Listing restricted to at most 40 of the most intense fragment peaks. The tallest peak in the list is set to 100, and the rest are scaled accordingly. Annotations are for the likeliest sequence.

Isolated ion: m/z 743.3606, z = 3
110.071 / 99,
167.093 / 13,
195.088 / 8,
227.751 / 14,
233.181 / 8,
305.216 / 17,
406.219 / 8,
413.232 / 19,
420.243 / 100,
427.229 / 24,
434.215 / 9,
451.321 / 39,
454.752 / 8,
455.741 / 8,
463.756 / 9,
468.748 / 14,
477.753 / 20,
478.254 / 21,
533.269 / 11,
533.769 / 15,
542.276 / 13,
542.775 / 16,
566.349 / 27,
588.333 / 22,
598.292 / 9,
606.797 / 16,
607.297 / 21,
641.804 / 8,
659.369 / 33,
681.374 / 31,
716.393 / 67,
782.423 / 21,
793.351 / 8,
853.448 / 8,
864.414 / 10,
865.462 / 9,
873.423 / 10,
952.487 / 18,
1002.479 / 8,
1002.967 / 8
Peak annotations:
451.32	y1 +K(tmtpro)
566.35	y2 +D
681.37	y3 +D
782.42	y4 +T
420.24	b1 +(tmtpro)-D
588.33	b3 +PA
659.37	b4 +A
716.39	b5 +G
853.45	b6 +H
427.23	b6²⁺
477.75	b7²⁺ +T
542.28	b8²⁺ +E
606.80	b9²⁺ +E
865.46	y5-CH4SO
952.49	y6-CH4SO
468.75	b7-H2O²⁺
533.27	b8-H2O²⁺
167.09	int(GH-CO)
195.09	int(GH)
434.22	int(PAAGH)
110.07	H immonium
305.22	intact tag
478.25	b7²⁺ 13C
533.77	b8-H2O²⁺ 13C
542.78	b8²⁺ 13C
607.30	b9²⁺ 13C
Best hit: (tmtpro)-DPAAGHTEESM(ox)TDDK(tmtpro), 99%
Modifications: a TMTpro tag on the N-terminus, oxidation on M11 and a TMTpro tag on K15
Elemental formula: C79[13C]14H148N20[15N]4O36S
Precursor error: +1.8 ppm
Explained intensity: 84%
Backbone bonds with an ion: 12 of 14
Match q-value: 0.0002
From protein: Proliferation marker protein Ki-67 (MKI67, P46013)
Residues: 2805-2819
Protein's organism: Homo sapiens
Precursor neutral mass: 2227.060 Da

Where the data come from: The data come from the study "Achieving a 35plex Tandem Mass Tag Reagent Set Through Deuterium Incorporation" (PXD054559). Sample origin: Homo sapiens. The sample: material: cells. Proteins were proteolysed with trypsin. Precursor fragmentation: HCD.